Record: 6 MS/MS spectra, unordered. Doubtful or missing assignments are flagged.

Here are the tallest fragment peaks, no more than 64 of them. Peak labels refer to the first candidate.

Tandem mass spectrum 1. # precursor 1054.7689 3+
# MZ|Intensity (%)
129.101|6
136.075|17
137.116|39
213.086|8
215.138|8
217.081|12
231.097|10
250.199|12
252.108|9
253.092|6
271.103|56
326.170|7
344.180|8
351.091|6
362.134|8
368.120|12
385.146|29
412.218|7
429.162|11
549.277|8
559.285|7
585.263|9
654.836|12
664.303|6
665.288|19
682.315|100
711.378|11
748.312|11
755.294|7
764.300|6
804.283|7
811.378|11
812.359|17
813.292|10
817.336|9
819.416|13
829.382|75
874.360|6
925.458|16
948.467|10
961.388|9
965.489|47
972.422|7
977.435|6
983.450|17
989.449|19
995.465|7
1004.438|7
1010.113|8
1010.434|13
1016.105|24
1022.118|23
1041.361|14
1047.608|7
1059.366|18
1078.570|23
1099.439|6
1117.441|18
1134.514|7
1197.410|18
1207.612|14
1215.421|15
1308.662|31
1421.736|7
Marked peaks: 271.103 -> y(2) +HD, 385.146 -> y(3) +N, 585.263 -> y(5) +SI, 682.315 -> y(6) +P, 829.382 -> y(7) +F, 965.489 -> y(8) +K[Label:13C(6)15N(2)], 1078.570 -> y(9) +L, 1207.612 -> y(10) +E, 1308.662 -> y(11) +T, 654.836 -> y(11)^2+, 1421.736 -> y(12) +I, 711.378 -> y(12)^2+, 819.416 -> y(14)^2+ +SE, 925.458 -> y(16)^2+ +PD, 217.081 -> b(2) +DT, 748.312 -> b(6), 1059.366 -> b(9) +S[Phospho]GS, 253.092 -> y(2)-H2O, 368.120 -> y(3)-NH3, 664.303 -> y(6)-H2O, 665.288 -> y(6)-NH3, 811.378 -> y(7)-H2O, 812.359 -> y(7)-NH3, 948.467 -> y(8)-NH3, 362.134 -> b(3)-H2O, 817.336 -> b(7)-H3PO4, 874.360 -> b(8)-H3PO4, 961.388 -> b(9)-H3PO4, 1041.361 -> b(9)-H2O, 1215.421 -> b(11)-H3PO4, 1022.118 -> parent-H3PO4^3+, 213.086 -> int(PD), 215.138 -> int(IT), 231.097 -> int(TE), 250.199 -> int(LK[Label:13C(6)15N(2)]), 252.108 -> int(NH), 326.170 -> int(EIT-H2O), 344.180 -> int(EIT), 412.218 -> int(PSIN), 429.162 -> int(PDSE), 549.277 -> int(PSINH), 136.075 -> Y immonium
Top candidate: DTYSDR[Label:13C(6)15N(4)]S[Phospho]GSSS[Phospho]PDSEITELK[Label:13C(6)15N(2)]FPSINHD, 0.60 or DTYSDR[Label:13C(6)15N(4)]S[Phospho]GSS[Phospho]SPDSEITELK[Label:13C(6)15N(2)]FPSINHD, 0.20 or DTYSDR[Label:13C(6)15N(4)]SGS[Phospho]SS[Phospho]PDSEITELK[Label:13C(6)15N(2)]FPSINHD, 0.10 or DTYS[Phospho]DR[Label:13C(6)15N(4)]SGSSS[Phospho]PDSEITELK[Label:13C(6)15N(2)]FPSINHD, 0.05
Same sequence; the site is what is uncertain.
Protein: CTP synthase 1 (CTPS1, P17812)

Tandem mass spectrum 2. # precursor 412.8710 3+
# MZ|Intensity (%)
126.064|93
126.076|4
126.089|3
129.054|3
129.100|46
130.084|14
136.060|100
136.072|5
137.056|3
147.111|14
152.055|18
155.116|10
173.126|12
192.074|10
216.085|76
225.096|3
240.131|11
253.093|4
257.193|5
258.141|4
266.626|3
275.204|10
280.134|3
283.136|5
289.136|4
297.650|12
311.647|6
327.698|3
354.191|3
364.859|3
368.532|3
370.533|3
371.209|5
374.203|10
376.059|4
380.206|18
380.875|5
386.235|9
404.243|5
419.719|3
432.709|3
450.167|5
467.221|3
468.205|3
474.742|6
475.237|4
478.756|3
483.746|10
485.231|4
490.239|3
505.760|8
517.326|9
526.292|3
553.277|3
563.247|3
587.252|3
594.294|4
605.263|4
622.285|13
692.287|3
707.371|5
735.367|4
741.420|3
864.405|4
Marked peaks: 147.111 -> y(1) +K, 275.204 -> y(2) +K, 404.243 -> y(3) +E, 517.326 -> y(4) +L, 327.698 -> y(5)^2+ +H, 741.420 -> y(6) +S, 371.209 -> y(6)^2+, 478.756 -> y(8)^2+ +TN, 129.100 -> y(1)-H2O, 130.084 -> y(1)-NH3, 257.193 -> y(2)-H2O, 386.235 -> y(3)-H2O, 419.719 -> y(7)-NH3^2+, 526.292 -> y(9)-H2O^2+, 485.231 -> b(5)-H3PO4, 622.285 -> b(6)-H3PO4, 311.647 -> b(6)-H3PO4^2+, 735.367 -> b(7)-H3PO4, 864.405 -> b(8)-H3PO4, 432.709 -> b(8)-H3PO4^2+, 253.093 -> a(2), 380.206 -> parent-H3PO4^3+, 467.221 -> int(SHLE)
Top candidate: S[Phospho]LTNSHLEKK, 0.90 or SLT[Phospho]NSHLEKK, 0.10
Same sequence; the site is what is uncertain.
Cleavages seen: 7 of 9 | Protein: Sodium-coupled neutral amino acid symporter 1 (SLC38A1, Q9H2H9)

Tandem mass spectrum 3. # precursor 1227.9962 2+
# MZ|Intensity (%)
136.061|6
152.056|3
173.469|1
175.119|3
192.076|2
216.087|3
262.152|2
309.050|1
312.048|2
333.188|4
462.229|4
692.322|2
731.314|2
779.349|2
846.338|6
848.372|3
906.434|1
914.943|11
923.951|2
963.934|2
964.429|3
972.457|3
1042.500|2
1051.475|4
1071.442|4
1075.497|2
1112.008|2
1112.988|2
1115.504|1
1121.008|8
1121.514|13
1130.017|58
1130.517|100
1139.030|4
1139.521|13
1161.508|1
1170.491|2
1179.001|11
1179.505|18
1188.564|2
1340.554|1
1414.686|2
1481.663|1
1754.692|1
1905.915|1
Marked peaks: 175.119 -> y(1) +R, 262.152 -> y(2) +S, 333.188 -> y(3) +A, 462.229 -> y(4) +E, 692.322 -> y(6) +TE, 779.349 -> y(7) +S, 731.314 -> b(6), 846.338 -> b(7) +D, 848.372 -> y(8)-H3PO4, 1075.497 -> y(11)-H3PO4, 963.934 -> y(19)-H3PO4^2+, 1071.442 -> b(10)-H3PO4, 1179.001 -> parent-H3PO4^2+, 964.429 -> y(19)-H3PO4^2+ iso1, 1179.505 -> parent-H3PO4^2+ iso1
Top candidate: WEDGSRDGVS[Phospho]LGAVS[Phospho]STEEASR, 0.85 or WEDGSRDGVS[Phospho]LGAVSS[Phospho]TEEASR, 0.10
Same sequence; the site is what is uncertain.
Cleavages seen: 8 of 21 | Protein: Small integral membrane protein 1 (SMIM1, B2RUZ4)

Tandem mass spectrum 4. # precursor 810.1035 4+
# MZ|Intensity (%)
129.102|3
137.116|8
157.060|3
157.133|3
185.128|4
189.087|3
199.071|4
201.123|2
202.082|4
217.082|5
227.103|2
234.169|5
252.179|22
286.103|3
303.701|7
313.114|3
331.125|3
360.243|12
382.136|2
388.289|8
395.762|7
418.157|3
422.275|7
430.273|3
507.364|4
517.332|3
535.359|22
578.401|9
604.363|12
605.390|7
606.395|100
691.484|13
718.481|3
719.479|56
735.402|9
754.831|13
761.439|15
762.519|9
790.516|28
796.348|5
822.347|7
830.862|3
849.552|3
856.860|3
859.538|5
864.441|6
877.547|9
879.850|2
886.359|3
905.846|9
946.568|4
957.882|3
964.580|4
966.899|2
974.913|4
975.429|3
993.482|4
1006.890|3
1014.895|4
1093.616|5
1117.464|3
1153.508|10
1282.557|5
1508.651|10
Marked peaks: 252.179 -> y(2) +PK[Label:13C(6)15N(2)], 388.289 -> y(3) +K[Label:13C(6)15N(2)], 517.332 -> y(4) +E, 604.363 -> y(5) +S, 735.402 -> y(6) +M, 864.441 -> y(7) +E, 993.482 -> y(8) +E, 1153.508 -> y(9) +C[Carbamidomethyl], 1282.557 -> y(10) +E, 1508.651 -> y(12) +PE, 754.831 -> y(12)^2+, 422.275 -> b(4), 535.359 -> b(5) +L, 606.395 -> b(6) +A, 303.701 -> b(6)^2+, 719.479 -> b(7) +L, 360.243 -> b(7)^2+, 790.516 -> b(8) +A, 395.762 -> b(8)^2+, 877.547 -> b(9) +S, 964.580 -> b(10) +S, 1093.616 -> b(11) +E, 137.116 -> y(1)-H2O, 234.169 -> y(2)-H2O, 796.348 -> y(13)-H3PO4^2+, 879.850 -> y(14)-H3PO4^2+, 859.538 -> b(9)-H2O, 430.273 -> b(9)-H2O^2+, 946.568 -> b(10)-H2O, 856.860 -> b(16)-NH3^2+, 507.364 -> a(5), 578.401 -> a(6), 691.484 -> a(7), 762.519 -> a(8), 849.552 -> a(9), 157.133 -> int(LA-CO), 185.128 -> int(LA), 189.087 -> int(SE-CO), 199.071 -> int(SE-H2O), 202.082 -> int(NS), 217.082 -> int(SE), 227.103 -> int(PE), 313.114 -> int(SEN-H2O), 331.125 -> int(SEN), 418.157 -> int(SSEN)
Top candidate: R[Label:13C(6)15N(4)]LAALALASSENSSS[Phospho]T[Phospho]PEEC[Carbamidomethyl]EEMSEK[Label:13C(6)15N(2)]PK[Label:13C(6)15N(2)], 0.60 or R[Label:13C(6)15N(4)]LAALALASSENS[Phospho]SST[Phospho]PEEC[Carbamidomethyl]EEMSEK[Label:13C(6)15N(2)]PK[Label:13C(6)15N(2)], 0.20 or R[Label:13C(6)15N(4)]LAALALASSENSS[Phospho]ST[Phospho]PEEC[Carbamidomethyl]EEMSEK[Label:13C(6)15N(2)]PK[Label:13C(6)15N(2)], 0.15
Same sequence; the site is what is uncertain.
Protein: Nucleolar protein 56 (NOP56, O00567)

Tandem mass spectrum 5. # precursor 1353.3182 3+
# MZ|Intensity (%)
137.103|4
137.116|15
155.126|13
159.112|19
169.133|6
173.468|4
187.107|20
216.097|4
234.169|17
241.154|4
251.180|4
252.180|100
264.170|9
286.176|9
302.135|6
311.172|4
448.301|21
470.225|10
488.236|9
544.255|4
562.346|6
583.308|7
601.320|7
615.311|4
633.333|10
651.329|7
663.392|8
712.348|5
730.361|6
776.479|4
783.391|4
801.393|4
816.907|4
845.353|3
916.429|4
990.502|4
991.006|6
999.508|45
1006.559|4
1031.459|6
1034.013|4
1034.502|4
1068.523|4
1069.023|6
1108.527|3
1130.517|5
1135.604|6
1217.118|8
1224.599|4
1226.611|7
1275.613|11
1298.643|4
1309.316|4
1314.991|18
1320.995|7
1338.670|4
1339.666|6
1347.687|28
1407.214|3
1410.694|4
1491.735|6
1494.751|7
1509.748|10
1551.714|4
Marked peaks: 155.126 -> y(1) +K[Label:13C(6)15N(2)], 252.180 -> y(2) +P, 448.301 -> y(4) +PV, 562.346 -> y(5) +N, 663.392 -> y(6) +T, 776.479 -> y(7) +I, 1006.559 -> y(9) +TE, 1135.604 -> y(10) +E, 1347.687 -> y(12) +PD, 1494.751 -> y(13) +F, 999.508 -> y(18)^2+, 187.107 -> b(2) +SV, 286.176 -> b(3) +V, 488.236 -> b(5) +SD, 601.320 -> b(6) +L, 730.361 -> b(7) +E, 801.393 -> b(8) +A, 916.429 -> b(9) +D, 1031.459 -> b(10) +D, 1130.517 -> b(11) +V, 1410.694 -> b(14) +K[Label:13C(6)15N(2)]GS, 1509.748 -> b(15) +V, 137.116 -> y(1)-H2O, 234.169 -> y(2)-H2O, 990.502 -> y(18)-H2O^2+, 991.006 -> y(18)-NH3^2+, 1034.013 -> y(19)-H3PO4^2+, 470.225 -> b(5)-H2O, 583.308 -> b(6)-H2O, 712.348 -> b(7)-H2O, 783.391 -> b(8)-H2O, 1491.735 -> b(15)-H2O, 159.112 -> a(2), 216.097 -> int(TN), 302.135 -> int(VSD), 311.172 -> int(NPV), 651.329 -> int(PPATHF), 1034.502 -> y(19)-H3PO4^2+ iso1
Top candidate: SVVSDLEADDVK[Label:13C(6)15N(2)]GSVPLSSS[Phospho]PPATHFPDETEITNPVPK[Label:13C(6)15N(2)], 0.85 or SVVSDLEADDVK[Label:13C(6)15N(2)]GSVPLS[Phospho]SSPPATHFPDETEITNPVPK[Label:13C(6)15N(2)], 0.05
Same sequence; the site is what is uncertain.
Cleavages seen: 22 of 37 | Protein: DNA topoisomerase 2-alpha (TOP2A, P11388)

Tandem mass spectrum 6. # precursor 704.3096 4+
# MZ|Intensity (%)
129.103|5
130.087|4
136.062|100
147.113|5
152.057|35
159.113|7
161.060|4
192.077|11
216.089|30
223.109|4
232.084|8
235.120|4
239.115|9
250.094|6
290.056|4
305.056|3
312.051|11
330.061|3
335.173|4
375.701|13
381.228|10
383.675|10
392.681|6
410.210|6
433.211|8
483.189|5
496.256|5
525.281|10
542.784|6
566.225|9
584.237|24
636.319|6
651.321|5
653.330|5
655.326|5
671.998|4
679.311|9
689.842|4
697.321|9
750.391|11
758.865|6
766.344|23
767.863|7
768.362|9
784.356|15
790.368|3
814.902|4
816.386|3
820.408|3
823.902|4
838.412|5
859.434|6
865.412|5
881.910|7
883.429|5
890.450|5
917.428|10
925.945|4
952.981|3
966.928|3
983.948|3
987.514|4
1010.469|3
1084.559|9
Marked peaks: 147.113 -> y(1) +K, 381.228 -> y(3) +PH, 525.281 -> y(5) +GS, 653.330 -> y(6) +Q, 750.391 -> y(7) +P, 375.701 -> y(7)^2+, 239.115 -> b(2) +HT, 483.189 -> b(4) +ED, 584.237 -> b(5) +T, 697.321 -> b(6) +I, 784.356 -> b(7) +S, 392.681 -> b(7)^2+, 883.429 -> b(8) +V, 689.842 -> b(13)^2+, 129.103 -> y(1)-H2O, 130.087 -> y(1)-NH3, 636.319 -> y(6)-NH3, 410.210 -> y(8)-H3PO4^2+, 890.450 -> y(9)-H3PO4, 987.514 -> y(10)-H3PO4, 1084.559 -> y(11)-H3PO4, 542.784 -> y(11)-H3PO4^2+, 881.910 -> y(17)-H3PO4^2+, 917.428 -> y(18)-H3PO4^2+, 1010.469 -> y(20)-H3PO4^2+, 566.225 -> b(5)-H2O, 679.311 -> b(6)-H2O, 766.344 -> b(7)-H2O, 383.675 -> b(7)-H2O^2+, 865.412 -> b(8)-H2O, 433.211 -> b(8)-H2O^2+, 767.863 -> b(15)-H3PO4^2+, 983.948 -> b(19)-H3PO4^2+, 235.120 -> int(PH), 768.362 -> b(15)-H3PO4^2+ iso1
Top candidate: HTEDTISVASSLHSS[Phospho]PPAS[Phospho]PQGSPHK, 0.70 or HTEDTISVASSLHS[Phospho]SPPAS[Phospho]PQGSPHK, 0.15 or HTEDTISVASS[Phospho]LHSSPPAS[Phospho]PQGSPHK, 0.05
Same sequence; the site is what is uncertain.
Protein: Rap guanine nucleotide exchange factor 6 (RAPGEF6, Q8TEU7)

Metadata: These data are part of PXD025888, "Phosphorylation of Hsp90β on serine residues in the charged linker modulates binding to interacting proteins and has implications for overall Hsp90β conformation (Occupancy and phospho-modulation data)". Sample species: Homo sapiens. Instrument of acquisition: Orbitrap Fusion.